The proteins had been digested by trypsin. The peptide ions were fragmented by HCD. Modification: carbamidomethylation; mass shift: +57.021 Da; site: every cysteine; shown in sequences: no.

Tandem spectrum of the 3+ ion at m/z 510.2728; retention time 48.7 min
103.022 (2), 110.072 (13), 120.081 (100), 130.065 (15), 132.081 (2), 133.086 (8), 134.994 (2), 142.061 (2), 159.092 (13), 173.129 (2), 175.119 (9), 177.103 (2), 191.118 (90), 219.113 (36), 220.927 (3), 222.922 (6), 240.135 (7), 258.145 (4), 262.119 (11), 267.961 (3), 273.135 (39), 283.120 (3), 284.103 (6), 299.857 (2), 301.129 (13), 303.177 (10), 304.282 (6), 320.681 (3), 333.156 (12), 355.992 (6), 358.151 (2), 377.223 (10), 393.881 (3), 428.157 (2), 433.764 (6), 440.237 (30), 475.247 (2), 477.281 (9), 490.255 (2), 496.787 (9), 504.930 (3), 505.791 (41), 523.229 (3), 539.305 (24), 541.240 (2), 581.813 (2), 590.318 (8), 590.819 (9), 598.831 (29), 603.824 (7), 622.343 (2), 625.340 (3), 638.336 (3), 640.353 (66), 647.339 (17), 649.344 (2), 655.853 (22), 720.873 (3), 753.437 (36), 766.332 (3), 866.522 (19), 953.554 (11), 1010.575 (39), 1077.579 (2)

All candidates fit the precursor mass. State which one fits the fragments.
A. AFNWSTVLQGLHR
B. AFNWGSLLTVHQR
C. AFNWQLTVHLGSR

Pick B, AFNWGSLLTVHQR. Ion types: b and y; matched: 7 for A, 18 for B and 7 for C.

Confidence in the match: confident
Fragment matches: y1+ (175.12) | y2+ (303.18) | y3+ (440.24) | y4+ (539.31) | y5+ (640.35) | y5++ (320.68) | y6+ (753.44) | y6++ (377.22) | y7+ (866.52) | y7++ (433.76) | y8+ (953.55) | y8++ (477.28) | y9+ (1010.58) | y9++ (505.79) | y10++ (598.83) | y11++ (655.85) | b2+ (219.11) | b3+ (333.16) | y5-H2O+ (622.34) | y9-H2O++ (496.79) | y10-NH3++ (590.32) | y11-NH3++ (647.34) | y12-NH3++ (720.87) | a2+ (191.12) | internal GSL-H2O (240.14) | internal GSL (258.15) | internal FN (262.12) | internal NW-CO (273.14) | internal NW (301.13) | internal NWG (358.15) | immonium H (110.07) | immonium F (120.08) | immonium W (159.09) | y10-NH3++ M+1 (590.82)